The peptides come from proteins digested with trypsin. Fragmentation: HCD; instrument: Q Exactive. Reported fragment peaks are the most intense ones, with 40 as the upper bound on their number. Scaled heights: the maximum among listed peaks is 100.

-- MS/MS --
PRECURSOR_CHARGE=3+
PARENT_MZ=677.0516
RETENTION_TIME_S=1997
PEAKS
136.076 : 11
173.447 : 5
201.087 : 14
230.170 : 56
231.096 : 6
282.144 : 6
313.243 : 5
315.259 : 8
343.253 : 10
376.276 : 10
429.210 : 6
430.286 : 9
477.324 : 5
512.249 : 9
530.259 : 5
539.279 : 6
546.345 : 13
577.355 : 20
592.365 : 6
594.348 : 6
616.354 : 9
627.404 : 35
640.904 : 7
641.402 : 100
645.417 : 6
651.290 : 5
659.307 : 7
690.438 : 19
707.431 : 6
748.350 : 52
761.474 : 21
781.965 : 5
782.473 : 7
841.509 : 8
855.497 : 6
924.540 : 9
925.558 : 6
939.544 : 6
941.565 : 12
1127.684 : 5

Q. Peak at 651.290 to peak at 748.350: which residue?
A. A gap of 97.060 fits proline (P), residue mass 97.053.

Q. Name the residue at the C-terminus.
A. The residue is alanine (A).

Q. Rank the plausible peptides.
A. [TMT6plex]-ISFIAYK[TMT6plex]PPSFTEA
Posterior probability: 0.99
Other possibilities: none

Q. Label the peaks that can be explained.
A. {"y6": 651.290, "y7": 748.350, "b1": 343.253, "b2": 430.286, "b3": 577.355, "b4": 690.438, "b5": 761.474, "b6": 924.540, "b7(2+)": 641.402, "b10(2+)": 781.965, "b11(2+)": 855.497, "y2-H2O": 201.087, "a1": 315.259, "internal TE": 231.096, "internal PPS": 282.144, "internal PPSF": 429.210, "internal PPSFT": 530.259, "internal AYK[TMT6plex]": 592.365, "internal PPSFTE": 659.307, "imm(Y)": 136.076, "whole tag": 230.170, "b10(2+) 13C": 782.473}

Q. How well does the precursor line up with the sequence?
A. The calculated m/z is 677.0519, so the error is -0.4 ppm.

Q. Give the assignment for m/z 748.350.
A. m/z 748.350 is assigned as y7, that is, the last 7 residues (PPSFTEA), charge 1+.

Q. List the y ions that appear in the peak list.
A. y6 and y7.

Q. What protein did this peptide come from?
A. Ribulose bisphosphate carboxylase small subunit 2B, chloroplastic (RBCS-2B, P10797), residues 168 to 181 (shared; other genes: 3).